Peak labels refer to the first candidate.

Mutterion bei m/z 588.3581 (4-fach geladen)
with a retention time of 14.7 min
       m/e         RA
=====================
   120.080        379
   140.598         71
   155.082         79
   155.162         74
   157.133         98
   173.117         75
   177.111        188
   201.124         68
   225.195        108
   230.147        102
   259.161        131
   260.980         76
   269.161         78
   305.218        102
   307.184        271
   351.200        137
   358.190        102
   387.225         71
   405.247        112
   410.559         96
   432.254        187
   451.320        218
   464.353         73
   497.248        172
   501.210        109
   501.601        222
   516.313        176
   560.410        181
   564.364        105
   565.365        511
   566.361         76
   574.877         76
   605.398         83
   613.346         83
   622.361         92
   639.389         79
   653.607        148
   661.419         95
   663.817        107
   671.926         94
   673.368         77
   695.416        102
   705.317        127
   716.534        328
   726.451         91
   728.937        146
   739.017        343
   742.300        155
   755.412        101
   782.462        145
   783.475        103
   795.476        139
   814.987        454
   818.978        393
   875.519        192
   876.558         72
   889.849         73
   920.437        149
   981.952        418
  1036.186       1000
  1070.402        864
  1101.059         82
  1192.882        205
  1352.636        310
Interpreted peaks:
120.08,immonium F
305.22,tag ion
451.32,y(1)
516.31,b(3)
565.37,y(2)
566.36,y(7)-NH3(2+)
574.88,y(7)(2+)
661.42,y(3)-NH3
671.93,y(9)(2+)
726.45,b(5)
783.48,b(6)
Possible sequences:
1. (+304.21)-GPGPLGPGAPPPLLFLNK(+304.21): 0.90
Elemental formula: C100[13C]14H182N22[15N]4O26 | Theoretical neutral mass: 2349.4070 Da | Residues whose order the peaks leave open: G1-G3, P4-L5, P7-A9, P12-L16

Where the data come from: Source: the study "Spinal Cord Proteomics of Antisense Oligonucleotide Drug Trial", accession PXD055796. Derived from Homo sapiens. Sample details: run type: fraction series; material: spinal cord tissue; extract: high-pH reversed-phase peptide fraction; fraction: 49. Digestion of the proteins employed trypsin. Instrument used: Orbitrap Astral. Fragmentation used: HCD.